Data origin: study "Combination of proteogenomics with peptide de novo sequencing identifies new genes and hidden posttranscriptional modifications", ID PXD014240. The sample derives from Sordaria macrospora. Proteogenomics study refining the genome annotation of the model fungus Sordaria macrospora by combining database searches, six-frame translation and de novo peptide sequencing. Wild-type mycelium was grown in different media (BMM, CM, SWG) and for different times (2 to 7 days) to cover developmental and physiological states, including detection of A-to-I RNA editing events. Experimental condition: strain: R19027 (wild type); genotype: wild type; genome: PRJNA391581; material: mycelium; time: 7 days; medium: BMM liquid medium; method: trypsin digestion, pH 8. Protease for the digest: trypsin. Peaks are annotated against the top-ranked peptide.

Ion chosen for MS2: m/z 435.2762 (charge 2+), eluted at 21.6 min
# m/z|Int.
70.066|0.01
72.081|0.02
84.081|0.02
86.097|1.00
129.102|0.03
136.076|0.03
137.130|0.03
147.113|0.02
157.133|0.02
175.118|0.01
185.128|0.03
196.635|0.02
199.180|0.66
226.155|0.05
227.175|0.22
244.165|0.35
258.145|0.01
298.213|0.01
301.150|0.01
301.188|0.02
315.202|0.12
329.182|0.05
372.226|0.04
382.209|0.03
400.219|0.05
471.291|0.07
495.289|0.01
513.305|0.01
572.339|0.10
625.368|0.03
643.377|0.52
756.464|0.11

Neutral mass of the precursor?
The calculation (m/z − 1.00728) × 2 returns 868.538 Da.

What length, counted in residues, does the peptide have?
The peptide has 9 residues.

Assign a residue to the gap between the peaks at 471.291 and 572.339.
A gap of 101.048 fits threonine (T), residue mass 101.048.

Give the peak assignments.
y1 +K: 147.113
y2 +P: 244.165
y3 +A: 315.202
y5 +GV: 471.291
y6 +T: 572.339
y7 +A: 643.377
y8 +L: 756.464
b2 +IL: 227.175
b3 +A: 298.213
y1-H2O: 129.102
y2-H2O: 226.155
y7-H2O: 625.368
a2: 199.180
int. LA-CO: 157.133
int. LA: 185.128
int. TGV: 258.145
int. ATGV: 329.182
imm(P): 70.066
imm(V): 72.081
imm(K-NH3): 84.081
imm(L/I): 86.097

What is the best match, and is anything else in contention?
ILATGVAPK - confident, 99%